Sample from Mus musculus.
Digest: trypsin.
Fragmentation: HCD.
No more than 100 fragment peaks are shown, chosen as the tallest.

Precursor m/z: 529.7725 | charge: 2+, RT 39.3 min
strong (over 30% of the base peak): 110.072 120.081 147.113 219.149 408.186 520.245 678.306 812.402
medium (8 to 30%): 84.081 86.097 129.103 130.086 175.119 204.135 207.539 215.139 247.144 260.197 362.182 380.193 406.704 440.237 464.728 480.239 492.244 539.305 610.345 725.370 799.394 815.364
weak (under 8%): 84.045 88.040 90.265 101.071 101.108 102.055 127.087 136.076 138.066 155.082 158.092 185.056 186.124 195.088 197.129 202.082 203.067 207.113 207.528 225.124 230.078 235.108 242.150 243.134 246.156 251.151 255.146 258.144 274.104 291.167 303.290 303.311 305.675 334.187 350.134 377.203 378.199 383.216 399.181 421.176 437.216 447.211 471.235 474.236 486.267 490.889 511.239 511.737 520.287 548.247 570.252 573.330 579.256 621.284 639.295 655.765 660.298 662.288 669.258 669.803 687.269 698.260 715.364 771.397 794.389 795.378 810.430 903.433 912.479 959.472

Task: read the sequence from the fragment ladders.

In neutral form, the 2+ precursor at m/z 529.7725 has a mass of 1057.530 Da.

Reading the y ions from the C-terminus, with water plus a proton (19.018) as the start:
y1 175.119: +156.101 = R
y2 246.156: +71.037 = A
y3 383.216: +137.060 = H
y4 440.237: +57.021 = G
y5 539.305: +99.068 = V
y6 610.345: +71.040 = A
y7 725.370: +115.025 = D
y8 812.402: +87.032 = S
y9 959.472: +147.070 = F
Intact peptide (MH+) less the final y ion: 99.07 = V

Series: b; read from: N-terminus; start: a proton (1.007):
b2 247.144: +246.137 = perhaps F + V (order unknown)
b? 520.245: +273.101 = perhaps S + W (order unknown)

Match = VFSDAVGHAR, mass (calc.) = 1057.530 Da.

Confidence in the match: 0.99
Assignments: 88.040 is imm(D), 110.072 is imm(H), 120.081 is imm(F), 158.092 is y1-NH3, 175.119 is y1, 185.056 is internal SD-H2O, 195.088 is internal GH, 203.067 is internal SD, 207.113 is internal FS-CO, 219.149 is a2, 235.108 is internal FS, 246.156 is y2, 247.144 is b2, 274.104 is internal SDA, 305.675 is y6 2+, 350.134 is internal FSD, 383.216 is y3, 406.704 is y8 2+, 421.176 is internal FSDA, 440.237 is y4, 471.235 is y9-H2O 2+, 480.239 is y9 2+, 492.244 is a5, 520.245 is b5, 539.305 is y5, 610.345 is y6, 725.370 is y7, 794.389 is y8-H2O, 795.378 is b8-H2O, 812.402 is y8, 959.472 is y9